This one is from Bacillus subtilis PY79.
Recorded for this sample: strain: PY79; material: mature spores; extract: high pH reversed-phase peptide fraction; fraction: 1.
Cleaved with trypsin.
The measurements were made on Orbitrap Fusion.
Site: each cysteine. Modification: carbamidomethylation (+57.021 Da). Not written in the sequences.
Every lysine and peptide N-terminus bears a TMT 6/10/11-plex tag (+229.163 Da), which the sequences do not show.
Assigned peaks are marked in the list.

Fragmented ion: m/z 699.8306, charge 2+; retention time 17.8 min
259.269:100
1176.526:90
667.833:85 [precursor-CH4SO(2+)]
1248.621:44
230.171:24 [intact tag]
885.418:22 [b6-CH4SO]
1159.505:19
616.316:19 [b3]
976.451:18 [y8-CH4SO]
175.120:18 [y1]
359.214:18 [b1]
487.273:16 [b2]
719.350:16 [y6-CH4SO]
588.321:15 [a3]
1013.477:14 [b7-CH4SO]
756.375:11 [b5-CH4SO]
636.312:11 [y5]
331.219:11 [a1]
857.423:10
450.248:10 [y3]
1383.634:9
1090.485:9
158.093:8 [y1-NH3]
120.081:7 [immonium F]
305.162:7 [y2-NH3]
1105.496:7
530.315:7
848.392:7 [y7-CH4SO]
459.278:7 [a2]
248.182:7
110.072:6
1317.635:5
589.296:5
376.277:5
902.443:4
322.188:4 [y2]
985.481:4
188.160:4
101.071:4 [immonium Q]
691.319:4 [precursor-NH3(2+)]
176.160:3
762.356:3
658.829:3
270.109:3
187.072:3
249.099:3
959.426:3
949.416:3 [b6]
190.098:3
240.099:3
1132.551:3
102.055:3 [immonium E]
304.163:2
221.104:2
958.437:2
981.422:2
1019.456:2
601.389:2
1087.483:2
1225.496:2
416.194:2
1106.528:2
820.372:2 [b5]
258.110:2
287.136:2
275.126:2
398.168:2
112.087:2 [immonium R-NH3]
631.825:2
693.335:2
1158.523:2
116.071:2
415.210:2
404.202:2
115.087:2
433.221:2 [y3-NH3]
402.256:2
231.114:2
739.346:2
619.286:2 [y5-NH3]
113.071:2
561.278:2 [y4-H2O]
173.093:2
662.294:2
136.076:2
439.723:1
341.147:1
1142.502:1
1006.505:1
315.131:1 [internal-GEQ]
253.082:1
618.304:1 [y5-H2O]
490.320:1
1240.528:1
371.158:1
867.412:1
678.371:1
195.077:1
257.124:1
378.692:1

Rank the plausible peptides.
EQEM[+15.9949]GEQFR - near certain